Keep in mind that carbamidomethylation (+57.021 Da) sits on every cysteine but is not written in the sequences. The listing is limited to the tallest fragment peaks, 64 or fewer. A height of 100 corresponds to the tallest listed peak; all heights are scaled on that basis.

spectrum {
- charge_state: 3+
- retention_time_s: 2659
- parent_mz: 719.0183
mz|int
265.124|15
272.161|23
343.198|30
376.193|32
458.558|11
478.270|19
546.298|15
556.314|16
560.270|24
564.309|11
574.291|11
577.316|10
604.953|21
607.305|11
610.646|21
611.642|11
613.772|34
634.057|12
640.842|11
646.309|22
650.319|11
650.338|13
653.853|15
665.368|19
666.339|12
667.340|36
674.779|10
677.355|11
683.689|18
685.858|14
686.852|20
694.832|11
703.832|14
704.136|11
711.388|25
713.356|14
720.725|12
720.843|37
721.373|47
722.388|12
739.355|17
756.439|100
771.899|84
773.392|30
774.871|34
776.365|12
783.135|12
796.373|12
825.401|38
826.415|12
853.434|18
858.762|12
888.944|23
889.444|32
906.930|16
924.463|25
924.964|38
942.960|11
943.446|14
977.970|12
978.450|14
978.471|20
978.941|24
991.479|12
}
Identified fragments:
- 272.161: b3
- 343.198: b4
- 607.305: b6
- 703.832: y12^2
- 713.356: prec-NH3^3
- 739.355: y13^2
- 756.439: y6
- 774.871: y14^2
- 825.401: y15^2
- 906.930: y16^2
- 977.970: y18^2
- 978.471: y18^2 isotope
Putative IDs:
1. SLAAYTAACQAAGM[Dioxidation]AVKPWR (0.35)

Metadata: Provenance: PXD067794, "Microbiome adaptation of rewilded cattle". Sample organism: Bos taurus. The study examines the gut microbiome of a herd of rewilded cattle foraging on forest plants, grasses and seaweeds, using metagenomics, metaproteomics and plant DNA sequencing. Faecal samples from one collection period were analysed by metaproteomics to see which forages are digested and how microbial functions look. Experimental condition: material: feces; setting: rewilded free-ranging herd, forest and coastal foraging; extract: microbial cell protein, in-gel tryptic digest. The digest was prepared with trypsin. Instrument: timsTOF Pro.